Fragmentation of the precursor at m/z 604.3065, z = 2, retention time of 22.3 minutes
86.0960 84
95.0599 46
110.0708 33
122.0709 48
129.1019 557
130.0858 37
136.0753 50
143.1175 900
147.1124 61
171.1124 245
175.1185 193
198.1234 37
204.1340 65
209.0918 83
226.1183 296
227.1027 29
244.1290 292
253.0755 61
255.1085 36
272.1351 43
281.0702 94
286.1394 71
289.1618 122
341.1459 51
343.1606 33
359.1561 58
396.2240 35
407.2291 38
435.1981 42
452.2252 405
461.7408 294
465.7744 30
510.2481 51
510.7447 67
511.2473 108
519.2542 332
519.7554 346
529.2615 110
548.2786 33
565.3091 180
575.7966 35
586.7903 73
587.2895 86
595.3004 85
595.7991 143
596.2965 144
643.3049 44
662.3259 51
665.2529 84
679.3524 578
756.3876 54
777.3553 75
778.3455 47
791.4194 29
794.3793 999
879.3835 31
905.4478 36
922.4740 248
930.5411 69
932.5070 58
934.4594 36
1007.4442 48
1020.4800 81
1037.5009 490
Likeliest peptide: GIDKDNIYNR
Confidence in the match: secure
PTMs: none | Formula: C51H82N16O18 | Theoretical neutral mass: 1206.5993 Da | Explained intensity: 77% | Residues whose order the peaks leave open: none
Ions assigned:
175.1185  y1
289.1618  y2
452.2252  y3
565.3091  y4
679.3524  y5
794.3793  y6
922.4740  y7
461.7408  y7^2
1037.5009  y8
519.2542  y8^2
575.7966  y9^2
171.1124  b2
286.1394  b3
529.2615  b5
643.3049  b6
756.3876  b7
272.1351  y2-NH3
435.1981  y3-NH3
548.2786  y4-NH3
662.3259  y5-NH3
777.3553  y6-NH3
905.4478  y7-NH3
1020.4800  y8-NH3
510.2481  y8-H2O^2
510.7447  y8-NH3^2
396.2240  b4-H2O
511.2473  b5-H2O
143.1175  a2
595.3004  parent-H2O^2
595.7991  parent-NH3^2
244.1290  int. DK
343.1606  int. DNI
359.1561  int. DKD
86.0960  imm(L/I)
136.0753  imm(Y)
519.7554  y8^2 13C
596.2965  parent-NH3^2 13C

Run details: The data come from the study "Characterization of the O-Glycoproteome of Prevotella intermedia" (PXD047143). Organism of origin: Prevotella intermedia ATCC 25611 = DSM 20706. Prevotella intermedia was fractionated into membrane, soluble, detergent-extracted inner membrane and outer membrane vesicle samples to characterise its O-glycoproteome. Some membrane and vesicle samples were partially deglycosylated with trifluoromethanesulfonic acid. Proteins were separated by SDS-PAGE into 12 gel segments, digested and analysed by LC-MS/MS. enzyme=trypsin. The mass spectrometer used was Orbitrap Fusion Lumos, with HCD as the fragmentation method.